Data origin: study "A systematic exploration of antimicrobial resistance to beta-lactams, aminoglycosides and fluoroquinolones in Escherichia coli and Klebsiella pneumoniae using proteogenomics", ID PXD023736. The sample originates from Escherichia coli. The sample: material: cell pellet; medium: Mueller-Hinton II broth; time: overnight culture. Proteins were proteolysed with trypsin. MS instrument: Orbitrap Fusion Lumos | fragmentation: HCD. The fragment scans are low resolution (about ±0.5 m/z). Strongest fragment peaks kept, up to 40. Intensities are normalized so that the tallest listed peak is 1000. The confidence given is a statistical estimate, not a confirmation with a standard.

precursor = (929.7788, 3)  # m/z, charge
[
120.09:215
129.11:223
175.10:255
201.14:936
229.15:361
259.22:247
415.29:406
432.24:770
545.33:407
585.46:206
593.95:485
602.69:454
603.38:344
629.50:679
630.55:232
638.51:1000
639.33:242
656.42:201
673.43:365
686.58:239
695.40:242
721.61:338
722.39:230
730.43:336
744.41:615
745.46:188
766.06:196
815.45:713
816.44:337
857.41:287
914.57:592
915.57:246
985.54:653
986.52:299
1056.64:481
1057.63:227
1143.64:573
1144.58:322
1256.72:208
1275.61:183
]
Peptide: QYHEANNMTDALAALSAAVAAQLPC[Carbamidomethyl]R with an M+1 precursor
Assignment confidence: 0.65
Next best: QYHEAN[Deamidated]NMTDALAALSAAVAAQLPC[Carbamidomethyl]R, probability 0.10; QYHEANN[Deamidated]MTDALAALSAAVAAQLPC[Carbamidomethyl]R, probability 0.10
Assigned peaks under the best match: 175.10 (y1); 432.24 (y3); 545.33 (y4); 602.69 (b10^2+); 638.51 (b11^2+); 673.43 (y5); 730.43 (b13^2+); 744.41 (y6); 745.46 (y6 isotope); 766.06 (b14^2+); 815.45 (y7); 816.44 (y7 isotope); 857.41 (b7); 914.57 (y8); 915.57 (y8 isotope); 985.54 (y9); 1056.64 (y10); 1143.64 (y11); 1144.58 (y11 isotope); 1256.72 (y12); 1275.61 (b11)